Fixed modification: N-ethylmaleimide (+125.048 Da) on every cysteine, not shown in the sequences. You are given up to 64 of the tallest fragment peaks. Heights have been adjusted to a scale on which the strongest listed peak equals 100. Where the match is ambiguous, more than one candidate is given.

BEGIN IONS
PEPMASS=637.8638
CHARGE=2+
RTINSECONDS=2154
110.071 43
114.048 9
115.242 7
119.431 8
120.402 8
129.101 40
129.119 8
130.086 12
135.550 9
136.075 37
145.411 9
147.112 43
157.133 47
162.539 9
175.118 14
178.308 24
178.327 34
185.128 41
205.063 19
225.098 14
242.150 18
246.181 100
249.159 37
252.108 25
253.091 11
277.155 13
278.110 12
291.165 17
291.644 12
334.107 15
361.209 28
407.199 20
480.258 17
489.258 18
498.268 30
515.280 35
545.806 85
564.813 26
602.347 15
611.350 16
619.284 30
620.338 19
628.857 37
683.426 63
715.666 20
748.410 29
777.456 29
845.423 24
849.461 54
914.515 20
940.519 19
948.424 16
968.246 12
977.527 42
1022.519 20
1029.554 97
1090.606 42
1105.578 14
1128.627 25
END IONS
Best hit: ALLQTHLHDVK (99%)
Formula: C57H95N17O16 | Theoretical neutral mass: 1273.7143 Da | Measured neutral mass: 1273.713 Da | Order not fixed by the main ion series: none
Fragment annotation:
y1: 147.112
y2: 246.181
y3: 361.209
y4: 498.268
y5: 611.350
y6: 748.410
y7: 849.461
y8: 977.527
y8^2+: 489.258
y9: 1090.606
y9^2+: 545.806
y10^2+: 602.347
b2: 185.128
b7: 777.456
b8: 914.515
b9: 1029.554
b9^2+: 515.280
b10: 1128.627
b10^2+: 564.813
y1-H2O: 129.101
y1-NH3: 130.086
y4-H2O: 480.258
a2: 157.133
prec-H2O^2+: 628.857
int(LQ): 242.150
imm. H: 110.071

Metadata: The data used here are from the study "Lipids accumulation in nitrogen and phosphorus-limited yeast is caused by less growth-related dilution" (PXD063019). The study's record names Yarrowia lipolytica and Rhodotorula toruloides. Experimental condition: strain: IFO0880; material: cells; method: label-free data-dependent acquisition, Orbitrap Fusion Lumos. Digestion protease: trypsin. Fragmentation by HCD.